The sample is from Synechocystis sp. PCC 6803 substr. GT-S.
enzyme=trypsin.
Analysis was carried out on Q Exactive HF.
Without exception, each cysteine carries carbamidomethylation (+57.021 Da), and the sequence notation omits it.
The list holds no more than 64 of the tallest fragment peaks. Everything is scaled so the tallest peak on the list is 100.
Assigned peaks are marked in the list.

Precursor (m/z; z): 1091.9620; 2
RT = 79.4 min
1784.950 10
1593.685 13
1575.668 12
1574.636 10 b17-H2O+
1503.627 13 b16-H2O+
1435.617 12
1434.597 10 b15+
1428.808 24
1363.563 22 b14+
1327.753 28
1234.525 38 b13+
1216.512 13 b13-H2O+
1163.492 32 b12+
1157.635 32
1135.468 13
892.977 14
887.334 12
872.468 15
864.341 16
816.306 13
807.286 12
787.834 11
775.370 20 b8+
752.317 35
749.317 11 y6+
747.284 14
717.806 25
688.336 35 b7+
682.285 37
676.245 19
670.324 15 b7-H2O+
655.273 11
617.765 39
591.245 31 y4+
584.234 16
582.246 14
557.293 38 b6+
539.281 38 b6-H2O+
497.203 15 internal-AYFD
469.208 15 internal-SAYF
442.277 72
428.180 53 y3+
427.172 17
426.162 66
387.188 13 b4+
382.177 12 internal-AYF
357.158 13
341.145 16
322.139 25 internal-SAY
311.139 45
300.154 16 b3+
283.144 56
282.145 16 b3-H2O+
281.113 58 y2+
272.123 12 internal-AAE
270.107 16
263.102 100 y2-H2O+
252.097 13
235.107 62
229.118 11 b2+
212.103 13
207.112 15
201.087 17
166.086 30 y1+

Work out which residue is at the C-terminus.
Phenylalanine, i.e. F.

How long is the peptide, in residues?
21 amino acid residues.

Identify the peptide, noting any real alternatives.
1. EVASGLMSSDDAAEASAYFDF [99%]

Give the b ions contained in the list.
b2, b3, b4, b6, b7, b8, b12, b13, b14 and b15.

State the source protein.
Allophycocyanin alpha chain (apcA, Q01951), residues 135 to 155.

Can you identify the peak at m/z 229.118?
Peak m/z 229.118 -> b2+: the first 2 residues (EV), charge 1+.